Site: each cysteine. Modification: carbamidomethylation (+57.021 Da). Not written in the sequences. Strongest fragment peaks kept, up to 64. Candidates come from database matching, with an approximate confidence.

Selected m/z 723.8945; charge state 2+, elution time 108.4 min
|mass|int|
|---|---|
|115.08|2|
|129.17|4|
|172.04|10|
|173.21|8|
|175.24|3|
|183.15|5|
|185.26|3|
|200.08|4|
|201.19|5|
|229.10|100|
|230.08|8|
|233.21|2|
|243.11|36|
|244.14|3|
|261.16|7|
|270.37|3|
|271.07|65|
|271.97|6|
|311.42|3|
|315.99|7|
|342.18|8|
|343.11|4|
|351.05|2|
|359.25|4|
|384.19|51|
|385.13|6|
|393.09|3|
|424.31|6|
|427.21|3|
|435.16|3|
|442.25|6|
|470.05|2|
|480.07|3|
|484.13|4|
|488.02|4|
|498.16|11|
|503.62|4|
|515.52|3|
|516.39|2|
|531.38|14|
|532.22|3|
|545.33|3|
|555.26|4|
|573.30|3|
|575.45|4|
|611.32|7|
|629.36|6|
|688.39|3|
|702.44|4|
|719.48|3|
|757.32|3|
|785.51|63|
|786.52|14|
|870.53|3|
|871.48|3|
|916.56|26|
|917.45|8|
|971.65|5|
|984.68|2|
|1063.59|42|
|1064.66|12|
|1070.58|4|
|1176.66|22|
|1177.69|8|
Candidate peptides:
1. (+43.01)-AGVIFMPISEAIR (prob. 90%)
Chemical formula: C65H107N17O18S | Calculated monoisotopic mass: 1445.7701 Da | Precursor mass error: +3.0 ppm | Matched intensity: 60% | Backbone bonds with an ion: 10 of 12 | Measured neutral mass: 1445.774 Da | Order not shown by the fragments: S9-E10, A11-I12
Fragment matches: [(175.24, "y1"), (359.25, "y3"), (575.45, "y5"), (688.39, "y6"), (785.51, "y7"), (916.56, "y8"), (1063.59, "y9"), (1176.66, "y10"), (115.08, "b1"), (172.04, "b2"), (271.07, "b3"), (384.19, "b4"), (531.38, "b5"), (342.18, "y3-NH3"), (1070.58, "b10-H2O"), (243.11, "a3"), (385.13, "b4 iso1"), (532.22, "b5 iso1"), (786.52, "y7 iso1"), (917.45, "y8 iso1"), (1064.66, "y9 iso1"), (1177.69, "y10 iso1")]

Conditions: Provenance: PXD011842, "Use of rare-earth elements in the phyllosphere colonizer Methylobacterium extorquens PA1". The sample comes from Methylorubrum extorquens PA1. Sample details: strain: PA1; material: bacterial cells. enzyme=trypsin. Instrument and fragmentation method: Orbitrap Fusion, HCD. Low-resolution MS/MS; allow 0.5 m/z on fragment masses.